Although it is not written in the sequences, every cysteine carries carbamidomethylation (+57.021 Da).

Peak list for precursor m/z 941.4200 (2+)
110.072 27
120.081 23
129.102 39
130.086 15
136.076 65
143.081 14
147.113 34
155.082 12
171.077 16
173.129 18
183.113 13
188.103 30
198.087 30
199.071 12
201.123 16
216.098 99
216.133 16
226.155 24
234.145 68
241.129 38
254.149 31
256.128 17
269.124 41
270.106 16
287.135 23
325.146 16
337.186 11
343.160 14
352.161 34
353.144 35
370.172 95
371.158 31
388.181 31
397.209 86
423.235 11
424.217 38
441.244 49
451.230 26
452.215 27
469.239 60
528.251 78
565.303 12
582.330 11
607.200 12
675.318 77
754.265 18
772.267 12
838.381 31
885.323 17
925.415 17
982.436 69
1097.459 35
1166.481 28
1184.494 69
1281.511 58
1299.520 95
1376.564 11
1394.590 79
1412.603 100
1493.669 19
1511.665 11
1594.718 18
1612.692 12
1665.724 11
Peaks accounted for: -
Interpretation: not identified
Neutral mass: 1880.825 Da

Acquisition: The material is from Mus musculus. Sample details: material: testis; genotype: wild type; treatment: anti-DNALI1 immunoprecipitation; extract: anti-DNALI1 immunoprecipitate; method: Orbitrap Fusion HCD DDA. Protease: trypsin. Note that fragments of known charge are reported as if singly charged.